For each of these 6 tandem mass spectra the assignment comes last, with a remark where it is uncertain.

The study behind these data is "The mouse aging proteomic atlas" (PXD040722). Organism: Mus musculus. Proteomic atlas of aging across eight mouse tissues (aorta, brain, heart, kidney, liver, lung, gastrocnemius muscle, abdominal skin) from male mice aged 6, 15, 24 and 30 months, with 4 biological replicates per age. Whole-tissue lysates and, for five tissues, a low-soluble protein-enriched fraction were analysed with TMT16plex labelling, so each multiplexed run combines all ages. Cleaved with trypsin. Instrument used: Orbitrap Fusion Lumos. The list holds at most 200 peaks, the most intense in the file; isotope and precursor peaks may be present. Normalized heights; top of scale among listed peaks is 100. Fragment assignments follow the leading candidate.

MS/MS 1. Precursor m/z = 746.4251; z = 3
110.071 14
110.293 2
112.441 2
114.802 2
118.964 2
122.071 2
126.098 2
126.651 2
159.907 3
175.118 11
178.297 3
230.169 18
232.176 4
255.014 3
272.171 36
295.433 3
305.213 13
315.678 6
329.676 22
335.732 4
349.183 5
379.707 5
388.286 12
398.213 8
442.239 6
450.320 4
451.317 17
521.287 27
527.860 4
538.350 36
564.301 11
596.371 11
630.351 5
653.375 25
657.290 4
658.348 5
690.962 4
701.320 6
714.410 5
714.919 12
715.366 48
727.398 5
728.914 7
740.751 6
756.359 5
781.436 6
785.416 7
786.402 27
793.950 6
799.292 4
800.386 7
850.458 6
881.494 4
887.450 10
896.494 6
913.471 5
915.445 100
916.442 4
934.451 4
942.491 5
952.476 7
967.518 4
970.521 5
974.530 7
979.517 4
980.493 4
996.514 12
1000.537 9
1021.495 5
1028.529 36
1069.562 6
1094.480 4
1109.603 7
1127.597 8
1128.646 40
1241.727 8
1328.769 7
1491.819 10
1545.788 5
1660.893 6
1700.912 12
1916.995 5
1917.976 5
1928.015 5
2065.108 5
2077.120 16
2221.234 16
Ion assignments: 451.32 -> y1 +K[TMTpro], 538.35 -> y2 +S, 653.38 -> y3 +N[Deamidated], 781.44 -> y4 +Q, 996.51 -> y6 +SQ, 1109.60 -> y7 +I, 1128.65 -> b4, 1241.73 -> b5 +I, 1328.77 -> b6 +S, 728.91 -> b7++ +Q, 850.46 -> b9++ +QN[Deamidated], 740.75 -> precursor-NH3+++, 305.21 -> whole tag
First choice: [TMTpro]-K[TMTpro]EFDISQQN[Deamidated]SK[TMTpro]
Conf.: confident, 99%
Chemical formula: C80[13C]21H164N18[15N]6O31 | Bond coverage: 7 of 10 | Species: Mus musculus | Measured neutral mass: 2236.253 Da

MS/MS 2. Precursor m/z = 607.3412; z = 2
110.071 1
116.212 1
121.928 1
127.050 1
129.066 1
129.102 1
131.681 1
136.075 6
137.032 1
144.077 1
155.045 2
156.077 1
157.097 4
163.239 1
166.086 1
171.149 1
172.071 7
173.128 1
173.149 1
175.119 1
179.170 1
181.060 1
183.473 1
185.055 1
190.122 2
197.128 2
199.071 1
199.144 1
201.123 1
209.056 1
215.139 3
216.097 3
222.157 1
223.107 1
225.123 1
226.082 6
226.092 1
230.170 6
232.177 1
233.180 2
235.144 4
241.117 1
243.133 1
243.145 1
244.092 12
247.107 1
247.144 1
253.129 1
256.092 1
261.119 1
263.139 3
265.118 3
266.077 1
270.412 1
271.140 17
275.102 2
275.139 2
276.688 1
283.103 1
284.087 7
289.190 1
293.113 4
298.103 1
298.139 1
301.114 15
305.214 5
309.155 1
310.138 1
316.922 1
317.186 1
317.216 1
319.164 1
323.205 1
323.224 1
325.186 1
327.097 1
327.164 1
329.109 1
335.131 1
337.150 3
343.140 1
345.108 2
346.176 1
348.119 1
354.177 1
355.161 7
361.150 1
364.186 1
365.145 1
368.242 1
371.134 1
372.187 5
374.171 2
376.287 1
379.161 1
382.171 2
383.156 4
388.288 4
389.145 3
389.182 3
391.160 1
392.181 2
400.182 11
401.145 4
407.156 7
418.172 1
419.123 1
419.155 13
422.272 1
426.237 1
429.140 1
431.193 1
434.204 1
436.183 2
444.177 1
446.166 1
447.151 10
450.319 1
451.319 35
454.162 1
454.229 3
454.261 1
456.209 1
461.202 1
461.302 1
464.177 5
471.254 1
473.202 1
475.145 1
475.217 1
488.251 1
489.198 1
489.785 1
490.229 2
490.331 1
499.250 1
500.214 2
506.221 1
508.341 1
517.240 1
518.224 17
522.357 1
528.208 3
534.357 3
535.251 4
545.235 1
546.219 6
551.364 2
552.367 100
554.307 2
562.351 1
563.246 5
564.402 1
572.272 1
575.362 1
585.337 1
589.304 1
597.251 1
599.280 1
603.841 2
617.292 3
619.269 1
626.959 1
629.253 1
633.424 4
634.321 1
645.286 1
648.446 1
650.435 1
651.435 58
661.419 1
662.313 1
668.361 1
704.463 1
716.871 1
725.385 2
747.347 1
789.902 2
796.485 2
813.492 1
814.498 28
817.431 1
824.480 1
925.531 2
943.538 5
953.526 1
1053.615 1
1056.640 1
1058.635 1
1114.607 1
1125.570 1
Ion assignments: 451.32 -> y1 +K[TMTpro], 552.37 -> y2 +T, 651.44 -> y3 +V, 814.50 -> y4 +Y, 943.54 -> y5 +E, 1114.61 -> y7 +GN, 157.10 -> b2 +VG, 271.14 -> b3 +N, 400.18 -> b4 +E, 563.25 -> b5 +Y, 662.31 -> b6 +V, 534.36 -> y2-H2O, 633.42 -> y3-H2O, 796.49 -> y4-H2O, 925.53 -> y5-H2O, 253.13 -> b3-H2O, 382.17 -> b4-H2O, 383.16 -> b4-NH3, 545.24 -> b5-H2O, 546.22 -> b5-NH3, 645.29 -> b6-NH3, 243.15 -> a3, 372.19 -> a4, 535.25 -> a5, 634.32 -> a6, 144.08 -> int. GN-CO, 172.07 -> int. GN, 173.13 -> int. VT-CO, 201.12 -> int. VT, 216.10 -> int. NE-CO, 226.08 -> int. NE-H2O, 235.14 -> int. YV-CO, 244.09 -> int. NE, 263.14 -> int. YV, 265.12 -> int. EY-CO, 275.10 -> int. EY-H2O, 283.10 -> int. GNE-H2O, 293.11 -> int. EY, 301.11 -> int. GNE, 346.18 -> int. YVT-H2O, 364.19 -> int. YVT, 374.17 -> int. EYV-H2O, 389.15 -> int. NEY-H2O, 392.18 -> int. EYV, 407.16 -> int. NEY, 464.18 -> int. GNEY, 506.22 -> int. NEYV, 136.08 -> imm. Y, 305.21 -> whole tag
First choice: VGNEYVTK[TMTpro]
Conf.: confident, 99%
Chemical formula: C48[13C]7H89N11[15N]2O17 | Bond coverage: 7 of 7 | Measured neutral mass: 1212.668 Da

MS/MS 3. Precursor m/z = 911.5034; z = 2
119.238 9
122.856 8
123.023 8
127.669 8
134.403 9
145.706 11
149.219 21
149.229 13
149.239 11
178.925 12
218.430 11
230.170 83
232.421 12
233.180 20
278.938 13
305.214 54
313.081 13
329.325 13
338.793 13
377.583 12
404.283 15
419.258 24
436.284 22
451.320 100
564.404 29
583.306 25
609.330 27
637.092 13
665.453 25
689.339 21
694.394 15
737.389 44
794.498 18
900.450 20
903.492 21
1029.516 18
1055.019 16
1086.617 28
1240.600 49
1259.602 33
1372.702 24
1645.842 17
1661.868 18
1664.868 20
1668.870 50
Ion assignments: 451.32 -> y1 +K[TMTpro], 564.40 -> y2 +I, 665.45 -> y3 +T, 794.50 -> y4 +E, 419.26 -> b1 +[TMTpro]-N, 609.33 -> b2 +W[Trp->Kynurenin], 737.39 -> b3 +Q, 900.45 -> b4 +Y, 1240.60 -> b7-H2O, 305.21 -> whole tag
First choice: [TMTpro]-NW[Trp->Kynurenin]QYQETIK[TMTpro]
Conf.: probable, 90%
Chemical formula: C70[13C]14H130N16[15N]4O24 | Bond coverage: 8 of 8 | Species: Mus musculus | Measured neutral mass: 1820.992 Da

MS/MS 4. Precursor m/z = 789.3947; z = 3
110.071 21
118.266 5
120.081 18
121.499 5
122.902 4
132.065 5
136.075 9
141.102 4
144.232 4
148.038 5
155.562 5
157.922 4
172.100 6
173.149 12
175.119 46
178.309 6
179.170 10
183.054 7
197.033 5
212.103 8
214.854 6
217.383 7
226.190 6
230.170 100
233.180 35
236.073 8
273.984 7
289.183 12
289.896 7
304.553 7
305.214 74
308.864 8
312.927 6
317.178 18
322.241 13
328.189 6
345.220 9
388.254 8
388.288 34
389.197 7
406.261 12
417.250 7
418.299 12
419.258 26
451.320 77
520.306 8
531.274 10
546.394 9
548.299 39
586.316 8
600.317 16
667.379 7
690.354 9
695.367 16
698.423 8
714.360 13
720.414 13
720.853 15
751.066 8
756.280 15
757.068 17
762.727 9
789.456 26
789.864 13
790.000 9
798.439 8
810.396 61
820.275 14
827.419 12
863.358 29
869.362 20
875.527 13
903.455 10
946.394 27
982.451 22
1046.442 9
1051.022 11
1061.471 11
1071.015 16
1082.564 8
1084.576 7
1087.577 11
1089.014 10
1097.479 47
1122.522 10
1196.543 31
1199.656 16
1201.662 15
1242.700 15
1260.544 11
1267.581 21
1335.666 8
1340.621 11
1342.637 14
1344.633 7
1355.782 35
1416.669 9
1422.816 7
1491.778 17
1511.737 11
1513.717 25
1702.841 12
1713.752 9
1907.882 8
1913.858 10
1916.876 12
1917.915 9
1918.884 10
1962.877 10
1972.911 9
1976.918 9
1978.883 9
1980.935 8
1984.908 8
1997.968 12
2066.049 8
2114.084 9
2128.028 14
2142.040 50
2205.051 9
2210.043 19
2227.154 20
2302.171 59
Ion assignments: 451.32 -> y1 +K[+304.2071], 600.32 -> y2 +C[+45.9877], 714.36 -> y3 +N, 863.36 -> y4 +C[+45.9877], 419.26 -> b1 +[+304.2071]-N, 548.30 -> b2 +E, 695.37 -> b3 +F, 810.40 -> b4 +D, 1242.70 -> b5 +K[+304.2071], 1355.78 -> b6 +L, 946.39 -> y5-CH4SO, 1491.78 -> y7-CH4SO, 531.27 -> b2-NH3, 520.31 -> a2, 667.38 -> a3, 120.08 -> imm. F, 305.21 -> whole tag
First choice: [+304.2071]-NEFDK[+304.2071]LM[+15.9949]C[+45.9877]NC[+45.9877]K[+304.2071] picked at isotope +1
Conf.: probable, 90%
Species: Mus musculus | Measured neutral mass: 2365.162 Da (M+1 peak)

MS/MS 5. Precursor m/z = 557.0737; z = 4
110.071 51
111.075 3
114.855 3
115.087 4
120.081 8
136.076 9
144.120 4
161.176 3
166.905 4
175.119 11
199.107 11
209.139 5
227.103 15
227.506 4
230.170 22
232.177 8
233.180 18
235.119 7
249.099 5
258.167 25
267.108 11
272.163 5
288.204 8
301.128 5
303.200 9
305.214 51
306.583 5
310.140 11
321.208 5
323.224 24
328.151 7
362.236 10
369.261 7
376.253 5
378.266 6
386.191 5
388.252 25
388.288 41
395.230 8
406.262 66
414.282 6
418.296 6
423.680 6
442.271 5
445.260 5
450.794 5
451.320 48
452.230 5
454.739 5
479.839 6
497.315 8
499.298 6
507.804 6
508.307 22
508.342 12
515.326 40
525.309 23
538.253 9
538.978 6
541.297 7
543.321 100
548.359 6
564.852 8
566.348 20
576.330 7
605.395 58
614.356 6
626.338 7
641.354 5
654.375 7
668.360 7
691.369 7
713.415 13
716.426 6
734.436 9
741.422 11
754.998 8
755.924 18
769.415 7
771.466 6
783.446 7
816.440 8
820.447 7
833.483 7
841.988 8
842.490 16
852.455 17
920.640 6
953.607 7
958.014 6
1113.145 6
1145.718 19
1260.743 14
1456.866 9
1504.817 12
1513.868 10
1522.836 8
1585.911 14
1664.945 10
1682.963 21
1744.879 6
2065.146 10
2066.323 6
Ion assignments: 451.32 -> y1 +K[TMTpro], 566.35 -> y2 +D, 713.42 -> y3 +F, 1145.72 -> y4 +K[TMTpro], 1456.87 -> y7 +TLD[Dehydrated], 1585.91 -> y8 +E, 1682.96 -> y9 +P, 841.99 -> y9++, 406.26 -> b1 +[TMTpro]-T, 543.32 -> b2 +H, 272.16 -> b2++, 769.42 -> b4 +PE, 564.85 -> y4-NH3++, 1664.95 -> y9-H2O, 525.31 -> b2-H2O, 852.46 -> b5-H2O, 378.27 -> a1, 515.33 -> a2, 741.42 -> a4, 1113.15 -> precursor++, 310.14 -> int. PET-H2O, 328.15 -> int. PET, 538.25 -> int. PETLD[Dehydrated], 110.07 -> imm. H, 120.08 -> imm. F, 305.21 -> whole tag, 111.08 -> imm. H isotope
First choice: [TMTpro]-THPETLD[Dehydrated]K[TMTpro]FDK[TMTpro]
Conf.: possible, 45%
Other candidates: [TMTpro]-THPET[Dehydrated]LDK[TMTpro]FDK[TMTpro] (possible, 40%); [TMTpro]-THPE[Dehydrated]TLDK[TMTpro]FDK[TMTpro] (unlikely, 5%)
Species: Mus musculus | Measured neutral mass: 2224.266 Da

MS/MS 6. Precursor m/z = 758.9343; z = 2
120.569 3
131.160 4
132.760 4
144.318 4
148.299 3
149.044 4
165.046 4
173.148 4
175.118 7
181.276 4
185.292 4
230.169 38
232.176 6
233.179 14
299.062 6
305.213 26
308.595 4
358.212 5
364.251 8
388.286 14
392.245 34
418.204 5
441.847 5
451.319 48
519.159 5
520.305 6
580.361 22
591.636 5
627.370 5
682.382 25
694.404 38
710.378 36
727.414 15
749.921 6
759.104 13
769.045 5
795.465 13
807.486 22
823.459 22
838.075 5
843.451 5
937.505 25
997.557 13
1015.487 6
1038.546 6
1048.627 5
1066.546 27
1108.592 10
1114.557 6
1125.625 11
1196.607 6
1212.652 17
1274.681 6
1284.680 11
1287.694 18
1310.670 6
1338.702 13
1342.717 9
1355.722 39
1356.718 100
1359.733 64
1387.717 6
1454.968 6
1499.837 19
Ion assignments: 451.32 -> y1 +K[TMTpro], 580.36 -> y2 +E, 694.40 -> y3 +N, 807.49 -> y4 +L, 997.56 -> y5 +W[Trp->Kynurenin], 1125.63 -> y6 +Q, 392.25 -> b1 +[TMTpro]-S, 520.31 -> b2 +Q, 710.38 -> b3 +W[Trp->Kynurenin], 823.46 -> b4 +L, 937.51 -> b5 +N, 1066.55 -> b6 +E, 1108.59 -> y6-NH3, 364.25 -> a1, 682.38 -> a3, 795.47 -> a4, 1038.55 -> a6, 749.92 -> precursor-H2O++, 418.20 -> int. W[Trp->Kynurenin]LN, 305.21 -> whole tag
First choice: [TMTpro]-SQW[Trp->Kynurenin]LNEK[TMTpro]
Conf.: probable, 90%
Chemical formula: C55[13C]14H111N13[15N]4O20 | Bond coverage: 6 of 6 | Measured neutral mass: 1515.854 Da